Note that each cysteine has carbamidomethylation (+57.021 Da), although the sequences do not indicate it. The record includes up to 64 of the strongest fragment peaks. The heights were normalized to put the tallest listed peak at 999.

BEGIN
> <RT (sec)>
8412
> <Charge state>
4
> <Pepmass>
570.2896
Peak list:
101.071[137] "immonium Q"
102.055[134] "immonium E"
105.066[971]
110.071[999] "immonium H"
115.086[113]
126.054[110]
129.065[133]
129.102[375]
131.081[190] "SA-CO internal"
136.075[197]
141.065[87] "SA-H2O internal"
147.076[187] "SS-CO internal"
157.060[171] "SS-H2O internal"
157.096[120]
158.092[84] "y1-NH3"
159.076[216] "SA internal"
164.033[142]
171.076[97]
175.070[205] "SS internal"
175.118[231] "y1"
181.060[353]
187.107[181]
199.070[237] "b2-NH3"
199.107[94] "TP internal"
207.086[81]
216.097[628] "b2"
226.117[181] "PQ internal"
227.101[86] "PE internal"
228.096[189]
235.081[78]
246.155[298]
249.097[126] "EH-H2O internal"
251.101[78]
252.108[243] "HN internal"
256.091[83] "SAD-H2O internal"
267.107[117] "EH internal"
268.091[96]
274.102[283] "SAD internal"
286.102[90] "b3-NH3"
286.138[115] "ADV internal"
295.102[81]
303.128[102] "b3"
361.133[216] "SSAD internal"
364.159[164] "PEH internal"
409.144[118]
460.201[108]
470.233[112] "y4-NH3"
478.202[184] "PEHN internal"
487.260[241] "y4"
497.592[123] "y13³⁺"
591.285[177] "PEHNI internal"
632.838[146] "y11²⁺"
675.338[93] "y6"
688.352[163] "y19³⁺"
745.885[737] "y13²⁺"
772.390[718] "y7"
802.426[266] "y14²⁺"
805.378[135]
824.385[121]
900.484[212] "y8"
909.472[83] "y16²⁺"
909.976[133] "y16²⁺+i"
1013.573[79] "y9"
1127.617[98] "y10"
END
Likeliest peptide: SQSSADVLPEHNIKPSTPQSR
Chance of being right: 99%
Elemental formula: C95H156N30O35 | Calculated monoisotopic mass: 2277.1349 Da | Matched intensity: 68% | Bonds covered: 13 of 20 | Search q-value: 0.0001 | Order not fixed by the main ion series: S1-Q2, S4-A5, D6-V7, P9-E10, S16-T17, P18-S20

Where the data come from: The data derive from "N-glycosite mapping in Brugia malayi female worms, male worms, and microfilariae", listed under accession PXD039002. Taxonomy: Brugia malayi. The study maps N-linked glycosylation sites across the proteome of the filarial parasite Brugia malayi at three host stages: adult female worms, adult male worms and microfilariae. Tryptic peptides were deglycosylated with PNGase F in 18O water, either without enrichment (total) or after Fbs1-GYR enrichment of N-glycopeptides. Each stage sample was a pooled lysate analysed in technical triplicate. The sample: material: whole worms; time: adult male; treatment: PNGase F deglycosylation in 18O water; extract: total tryptic peptides (no enrichment). The sample was digested using trypsin. The measurements were made on Q Exactive.